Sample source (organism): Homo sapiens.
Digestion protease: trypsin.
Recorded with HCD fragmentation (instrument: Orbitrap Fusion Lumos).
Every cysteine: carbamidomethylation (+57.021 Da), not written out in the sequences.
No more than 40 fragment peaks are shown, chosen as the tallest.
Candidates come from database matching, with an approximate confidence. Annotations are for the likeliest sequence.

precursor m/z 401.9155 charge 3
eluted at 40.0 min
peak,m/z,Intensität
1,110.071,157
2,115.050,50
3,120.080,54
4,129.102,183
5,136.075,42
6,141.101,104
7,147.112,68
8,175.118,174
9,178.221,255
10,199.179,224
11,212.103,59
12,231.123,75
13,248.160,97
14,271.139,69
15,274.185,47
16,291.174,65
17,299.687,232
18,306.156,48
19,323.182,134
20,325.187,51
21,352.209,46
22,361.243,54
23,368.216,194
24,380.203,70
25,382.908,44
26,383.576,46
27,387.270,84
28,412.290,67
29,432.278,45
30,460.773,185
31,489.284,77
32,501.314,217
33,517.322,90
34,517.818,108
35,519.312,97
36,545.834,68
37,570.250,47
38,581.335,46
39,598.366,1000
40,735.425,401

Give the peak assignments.
y1+ at 175.118 | y2+ at 274.185 | y3+ at 387.270 | y4+ at 501.314 | y5+ at 598.366 | y5++ at 299.687 | y6+ at 735.425 | y6++ at 368.216 | y7++ at 489.284 | y5-NH3+ at 581.335 | y5-NH3++ at 291.174 | a2+ at 199.179 | internal PN at 212.103 | internal PNI at 325.187 | internal K(+114.04)H-CO at 352.209 | internal K(+114.04)H at 380.203 | immonium H at 110.071

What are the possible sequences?
LLK(+114.04)HPNIVR
Estimated probability: 99%

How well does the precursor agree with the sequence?
m/z calculated: 401.9155. Resulting error: -0.1 ppm.

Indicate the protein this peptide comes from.
Calcium/calmodulin-dependent protein kinase type II subunit delta (CAMK2D, Q13557), residues 67 to 75; number of other genes with the same peptide: 2.

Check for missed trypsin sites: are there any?
None.